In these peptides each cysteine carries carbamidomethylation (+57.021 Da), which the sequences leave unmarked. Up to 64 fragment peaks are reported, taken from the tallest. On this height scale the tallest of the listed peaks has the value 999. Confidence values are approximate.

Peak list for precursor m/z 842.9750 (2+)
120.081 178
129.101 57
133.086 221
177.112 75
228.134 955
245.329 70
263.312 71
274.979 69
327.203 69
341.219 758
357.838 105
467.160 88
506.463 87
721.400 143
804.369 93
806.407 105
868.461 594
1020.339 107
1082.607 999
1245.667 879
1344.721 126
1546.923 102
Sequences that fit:
  INLVYTLFSAQFLR 0.90
Modifications: none
Precursor mass error: +0.4 ppm
Bonds covered: 6 of 13
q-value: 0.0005
Marked peaks: 120.081 [immonium F]; 228.134 [b2]; 327.203 [internal-NLV]; 341.219 [b3]; 721.400 [y6]; 868.461 [y7]; 1082.607 [y9]; 1245.667 [y10]; 1344.721 [y11]

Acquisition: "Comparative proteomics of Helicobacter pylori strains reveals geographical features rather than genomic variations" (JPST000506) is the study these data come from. The study profiles the whole proteomes of 7 Helicobacter pylori strains by LC-MS/MS. It searches the data against a non-redundant tryptic peptide database built from 52 sequenced H. pylori genomes, so that strains without a sequenced genome can also be analysed. Strains are clustered by proteome profile and compared with genome-based clustering, and phosphorylation sites are identified. The sample: organism: Helicobacter pylori. The sample was digested using trypsin.